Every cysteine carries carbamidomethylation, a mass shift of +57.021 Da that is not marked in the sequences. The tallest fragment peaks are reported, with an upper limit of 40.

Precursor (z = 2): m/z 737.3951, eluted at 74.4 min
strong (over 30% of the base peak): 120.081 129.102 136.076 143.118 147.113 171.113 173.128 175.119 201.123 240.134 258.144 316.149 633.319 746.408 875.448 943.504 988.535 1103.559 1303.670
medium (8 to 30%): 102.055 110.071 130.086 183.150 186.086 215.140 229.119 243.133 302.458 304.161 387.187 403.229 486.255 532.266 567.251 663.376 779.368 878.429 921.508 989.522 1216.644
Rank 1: VASLDIELTVEER
Match probability: 0.99
PTMs: none
Formula: C63H108N16O24
Calculated mass: 1472.7722 Da
Bonds covered: 10 of 12
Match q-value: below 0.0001
Species: Nasonia vitripennis
Order not shown by the fragments: V1-A2, V10-E11
Annotated peaks:
102.055 → E immonium
143.118 → a2
171.113 → b2
173.128 → SL-CO internal
175.119 → y1
201.123 → SL internal
215.140 → LT internal
229.119 → LD internal
240.134 → b3-H2O
243.133 → IE internal
258.144 → b3
304.161 → y2
316.149 → SLD internal
387.187 → ASLD internal
486.255 → b5
532.266 → y4
633.319 → y5
746.408 → y6
875.448 → y7
988.535 → y8
1103.559 → y9
1216.644 → y10
1303.670 → y11

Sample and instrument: Source species: Nasonia vitripennis. Peptides were generated by digestion with trypsin. Mass spectrometer used: Q Exactive HF.